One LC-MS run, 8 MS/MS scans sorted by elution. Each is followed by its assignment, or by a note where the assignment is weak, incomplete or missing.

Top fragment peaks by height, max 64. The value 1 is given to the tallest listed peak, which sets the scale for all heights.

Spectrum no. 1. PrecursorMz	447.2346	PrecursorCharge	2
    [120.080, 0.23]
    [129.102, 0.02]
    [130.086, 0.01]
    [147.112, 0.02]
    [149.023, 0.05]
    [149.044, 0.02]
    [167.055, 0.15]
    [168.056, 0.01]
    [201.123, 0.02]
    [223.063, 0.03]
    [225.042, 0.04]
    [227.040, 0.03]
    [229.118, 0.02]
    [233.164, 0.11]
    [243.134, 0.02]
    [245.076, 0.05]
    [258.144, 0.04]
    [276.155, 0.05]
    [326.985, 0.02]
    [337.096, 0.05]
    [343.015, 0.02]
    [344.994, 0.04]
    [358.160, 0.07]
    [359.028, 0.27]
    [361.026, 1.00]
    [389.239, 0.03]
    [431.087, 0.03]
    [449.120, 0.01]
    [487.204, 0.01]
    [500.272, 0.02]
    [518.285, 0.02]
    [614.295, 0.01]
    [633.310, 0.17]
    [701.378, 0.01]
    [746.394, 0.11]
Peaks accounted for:
y1	147.11
y2	276.16
y3	389.24
y4	518.29
y5	633.31
y6	746.39
y1-H2O	129.10
y1-NH3	130.09
y2-H2O	258.14
y4-H2O	500.27
a2	233.16
internal-LDE	358.16
internal-DELE	487.20
immonium F	120.08
Possible peptides:
* FLDELEK 98%
Modifications: none | Elemental formula: C41H64N8O14 | Precursor mass error: +0.5 ppm | Order not shown by the fragments: none

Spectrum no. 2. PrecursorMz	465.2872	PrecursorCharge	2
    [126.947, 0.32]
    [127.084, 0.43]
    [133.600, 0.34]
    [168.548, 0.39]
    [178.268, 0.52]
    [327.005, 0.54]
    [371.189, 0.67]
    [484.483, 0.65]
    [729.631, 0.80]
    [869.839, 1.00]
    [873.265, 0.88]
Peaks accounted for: no ion series assigned
Possible peptides: no reliable match

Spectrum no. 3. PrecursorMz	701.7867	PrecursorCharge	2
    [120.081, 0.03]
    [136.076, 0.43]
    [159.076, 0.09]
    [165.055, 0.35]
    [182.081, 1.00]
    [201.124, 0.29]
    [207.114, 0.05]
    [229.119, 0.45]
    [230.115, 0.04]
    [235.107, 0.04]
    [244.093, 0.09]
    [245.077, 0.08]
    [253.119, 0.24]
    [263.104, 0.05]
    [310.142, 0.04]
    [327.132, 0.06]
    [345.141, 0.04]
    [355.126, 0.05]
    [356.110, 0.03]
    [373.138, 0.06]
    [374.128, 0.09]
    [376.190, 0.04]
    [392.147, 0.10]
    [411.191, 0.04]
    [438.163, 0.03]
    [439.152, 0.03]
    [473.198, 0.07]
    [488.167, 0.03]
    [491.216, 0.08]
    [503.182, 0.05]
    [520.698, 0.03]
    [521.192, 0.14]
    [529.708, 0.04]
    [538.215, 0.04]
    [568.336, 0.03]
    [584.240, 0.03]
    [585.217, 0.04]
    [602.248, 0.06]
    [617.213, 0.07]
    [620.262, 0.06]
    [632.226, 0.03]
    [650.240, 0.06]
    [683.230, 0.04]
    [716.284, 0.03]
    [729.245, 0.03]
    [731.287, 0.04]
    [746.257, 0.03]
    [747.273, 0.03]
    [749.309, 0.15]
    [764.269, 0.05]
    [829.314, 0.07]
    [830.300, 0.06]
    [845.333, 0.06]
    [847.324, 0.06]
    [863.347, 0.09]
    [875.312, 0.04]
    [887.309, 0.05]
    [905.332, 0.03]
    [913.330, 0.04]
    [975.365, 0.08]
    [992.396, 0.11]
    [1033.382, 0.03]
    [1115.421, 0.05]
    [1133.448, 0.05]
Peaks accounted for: no ion series assigned
Possible peptides: none found

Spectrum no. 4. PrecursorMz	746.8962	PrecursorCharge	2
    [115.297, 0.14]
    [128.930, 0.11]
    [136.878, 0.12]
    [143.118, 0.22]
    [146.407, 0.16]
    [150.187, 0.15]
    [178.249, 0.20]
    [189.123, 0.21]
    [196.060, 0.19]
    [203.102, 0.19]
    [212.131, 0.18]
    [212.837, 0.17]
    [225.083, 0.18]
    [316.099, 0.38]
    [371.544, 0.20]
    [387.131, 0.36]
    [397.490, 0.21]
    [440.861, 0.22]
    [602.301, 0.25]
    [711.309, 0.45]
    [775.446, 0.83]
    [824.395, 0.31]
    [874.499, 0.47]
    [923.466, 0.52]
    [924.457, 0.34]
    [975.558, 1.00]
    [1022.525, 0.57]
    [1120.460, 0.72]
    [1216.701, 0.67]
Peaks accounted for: no ion series assigned
Possible peptides: unidentified

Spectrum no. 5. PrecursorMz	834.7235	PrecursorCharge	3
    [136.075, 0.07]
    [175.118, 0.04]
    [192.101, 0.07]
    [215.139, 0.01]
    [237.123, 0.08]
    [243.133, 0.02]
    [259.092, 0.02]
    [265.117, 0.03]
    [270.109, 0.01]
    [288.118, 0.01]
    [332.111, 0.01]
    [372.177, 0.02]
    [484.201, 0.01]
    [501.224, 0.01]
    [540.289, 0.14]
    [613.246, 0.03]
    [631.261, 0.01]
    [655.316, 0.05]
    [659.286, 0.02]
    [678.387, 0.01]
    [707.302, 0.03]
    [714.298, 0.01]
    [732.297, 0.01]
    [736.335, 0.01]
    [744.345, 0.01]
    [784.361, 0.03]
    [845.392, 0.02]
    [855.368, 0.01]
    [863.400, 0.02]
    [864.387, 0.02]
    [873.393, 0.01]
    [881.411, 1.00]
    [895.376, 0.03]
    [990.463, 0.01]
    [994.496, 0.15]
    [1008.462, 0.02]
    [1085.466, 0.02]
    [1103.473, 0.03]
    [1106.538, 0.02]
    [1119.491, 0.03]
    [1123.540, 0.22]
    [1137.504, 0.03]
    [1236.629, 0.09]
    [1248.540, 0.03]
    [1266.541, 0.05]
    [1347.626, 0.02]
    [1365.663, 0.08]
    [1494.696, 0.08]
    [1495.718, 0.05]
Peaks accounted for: no ion series assigned
Possible peptides: unassigned

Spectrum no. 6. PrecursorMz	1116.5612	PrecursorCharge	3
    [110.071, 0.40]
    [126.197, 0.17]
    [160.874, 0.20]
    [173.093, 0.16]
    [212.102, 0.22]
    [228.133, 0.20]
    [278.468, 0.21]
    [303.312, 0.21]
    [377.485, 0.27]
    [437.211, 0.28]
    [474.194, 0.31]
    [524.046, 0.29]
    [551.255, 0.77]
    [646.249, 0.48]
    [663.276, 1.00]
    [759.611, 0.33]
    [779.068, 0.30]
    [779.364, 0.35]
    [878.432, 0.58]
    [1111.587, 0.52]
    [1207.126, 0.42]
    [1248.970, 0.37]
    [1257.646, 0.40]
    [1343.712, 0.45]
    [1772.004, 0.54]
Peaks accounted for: no ion series assigned
Possible peptides: no peptide assigned

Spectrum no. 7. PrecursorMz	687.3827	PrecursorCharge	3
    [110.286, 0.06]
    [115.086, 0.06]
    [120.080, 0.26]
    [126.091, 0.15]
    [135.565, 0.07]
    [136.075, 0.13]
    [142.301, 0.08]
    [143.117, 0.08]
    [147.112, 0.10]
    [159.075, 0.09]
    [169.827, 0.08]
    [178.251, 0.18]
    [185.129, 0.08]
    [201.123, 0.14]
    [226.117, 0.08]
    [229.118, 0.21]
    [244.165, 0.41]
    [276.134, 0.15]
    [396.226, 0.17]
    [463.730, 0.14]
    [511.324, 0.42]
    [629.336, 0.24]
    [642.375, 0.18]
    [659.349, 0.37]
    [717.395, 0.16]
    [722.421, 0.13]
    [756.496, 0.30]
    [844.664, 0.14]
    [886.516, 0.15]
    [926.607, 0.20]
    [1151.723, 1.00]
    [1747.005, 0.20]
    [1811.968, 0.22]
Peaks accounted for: no ion series assigned
Possible peptides: unidentified

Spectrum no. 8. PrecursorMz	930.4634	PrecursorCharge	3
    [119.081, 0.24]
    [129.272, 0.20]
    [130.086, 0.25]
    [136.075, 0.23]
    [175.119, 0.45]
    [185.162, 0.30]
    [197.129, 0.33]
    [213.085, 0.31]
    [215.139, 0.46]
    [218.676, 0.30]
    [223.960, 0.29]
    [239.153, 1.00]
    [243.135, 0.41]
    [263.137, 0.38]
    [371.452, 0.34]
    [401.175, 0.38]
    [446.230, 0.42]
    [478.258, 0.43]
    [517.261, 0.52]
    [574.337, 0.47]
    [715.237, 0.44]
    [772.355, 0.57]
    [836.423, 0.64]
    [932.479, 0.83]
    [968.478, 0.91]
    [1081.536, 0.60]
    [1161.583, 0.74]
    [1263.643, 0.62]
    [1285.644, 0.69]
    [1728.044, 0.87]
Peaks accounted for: no ion series assigned
Possible peptides: unknown

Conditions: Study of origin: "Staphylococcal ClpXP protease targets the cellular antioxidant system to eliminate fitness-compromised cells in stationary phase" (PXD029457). The sample comes from Staphylococcus aureus. Enzymatic digestion was performed using trypsin. Mass spectrometer: Orbitrap Fusion Lumos.